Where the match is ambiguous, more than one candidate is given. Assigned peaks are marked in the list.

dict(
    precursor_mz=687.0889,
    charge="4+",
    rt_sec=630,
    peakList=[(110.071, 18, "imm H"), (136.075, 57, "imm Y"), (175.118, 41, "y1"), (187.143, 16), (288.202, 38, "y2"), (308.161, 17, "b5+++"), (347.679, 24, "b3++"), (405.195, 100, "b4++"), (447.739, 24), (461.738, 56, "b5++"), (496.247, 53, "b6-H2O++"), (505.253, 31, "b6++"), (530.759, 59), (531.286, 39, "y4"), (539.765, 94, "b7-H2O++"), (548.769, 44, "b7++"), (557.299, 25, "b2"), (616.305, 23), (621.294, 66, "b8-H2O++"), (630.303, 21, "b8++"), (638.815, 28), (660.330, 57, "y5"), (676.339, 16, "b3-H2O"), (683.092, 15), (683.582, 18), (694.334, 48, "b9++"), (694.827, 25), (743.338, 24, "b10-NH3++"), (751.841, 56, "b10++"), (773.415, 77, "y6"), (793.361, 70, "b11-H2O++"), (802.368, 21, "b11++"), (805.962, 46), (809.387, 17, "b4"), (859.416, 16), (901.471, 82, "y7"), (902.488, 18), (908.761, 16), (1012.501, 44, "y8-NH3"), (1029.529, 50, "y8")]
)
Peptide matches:
1. [+304.2071]-HN[+0.9840]HDLSSYQDTIQQLENELR, 0.98
Modified residues: a TMTpro tag on the N-terminus and deamidation on N2
Elemental formula: C110[13C]7H182N32[15N]2O42
Calculated monoisotopic mass: 2744.3326 Da
Mass error: -2.2 ppm
Share of listed intensity explained: 81%
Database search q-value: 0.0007
Protein: Neurofilament medium polypeptide (NEFM, P07197)
Taxon: Homo sapiens
Observed mass: 2744.326 Da
Order not shown by the fragments: H1-N2, N17-E18

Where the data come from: The sample was obtained from Homo sapiens. Sample details: run type: fraction series; material: spinal cord tissue; extract: high-pH reversed-phase peptide fraction; fraction: 49. Digested with trypsin. The mass spectrometer used was Orbitrap Astral, with HCD as the fragmentation method.